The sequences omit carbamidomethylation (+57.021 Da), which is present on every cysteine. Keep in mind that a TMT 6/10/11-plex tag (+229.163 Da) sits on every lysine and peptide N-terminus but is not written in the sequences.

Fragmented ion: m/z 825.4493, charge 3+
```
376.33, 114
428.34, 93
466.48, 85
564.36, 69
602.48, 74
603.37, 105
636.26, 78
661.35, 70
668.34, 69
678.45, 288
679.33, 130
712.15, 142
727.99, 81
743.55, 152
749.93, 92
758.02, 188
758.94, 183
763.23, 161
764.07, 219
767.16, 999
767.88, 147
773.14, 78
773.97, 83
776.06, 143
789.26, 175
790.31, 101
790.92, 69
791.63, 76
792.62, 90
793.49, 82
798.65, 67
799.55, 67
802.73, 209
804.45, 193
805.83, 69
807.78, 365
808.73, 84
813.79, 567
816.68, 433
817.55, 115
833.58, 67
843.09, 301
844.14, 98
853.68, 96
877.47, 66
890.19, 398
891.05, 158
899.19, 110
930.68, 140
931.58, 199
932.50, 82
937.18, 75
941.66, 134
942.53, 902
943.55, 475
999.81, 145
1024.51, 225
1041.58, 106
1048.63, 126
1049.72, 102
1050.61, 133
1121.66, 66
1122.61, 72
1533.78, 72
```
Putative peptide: QGSNNIVPNSINDTINSTK
Estimated confidence: 90%
Runners-up: none
Modified residues: only the fixed ones; Chemical formula: C98[13C]8H178N28[15N]2O37; Monoisotopic mass: 2473.3178 Da; From protein: Host cell factor 2 (HCFC2, Q9Y5Z7); Protein positions: 419-437; Observed mass: 2473.326 Da
Labelled peaks: 376.33 [y(1)] | 564.36 [y(3)] | 668.34 [b(11)-H2O++] | 678.45 [y(4)] | 679.33 [y(4) iso1] | 758.02 [y(12)-H2O++] | 767.16 [y(12)++] | 791.63 [y(5)] | 816.68 [y(13)++] | 833.58 [b(14)-H2O++] | 890.19 [b(15)-H2O++] | 899.19 [b(15)++] | 942.53 [b(7)] | 943.55 [b(7) iso1] | 999.81 [b(17)++] | 1121.66 [y(8)]

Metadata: Organism(s): Homo sapiens. Digestion protease: trypsin. The instrument was Orbitrap Fusion Lumos, and the fragmentation method was CID. Fragment tolerance: 0.5 m/z.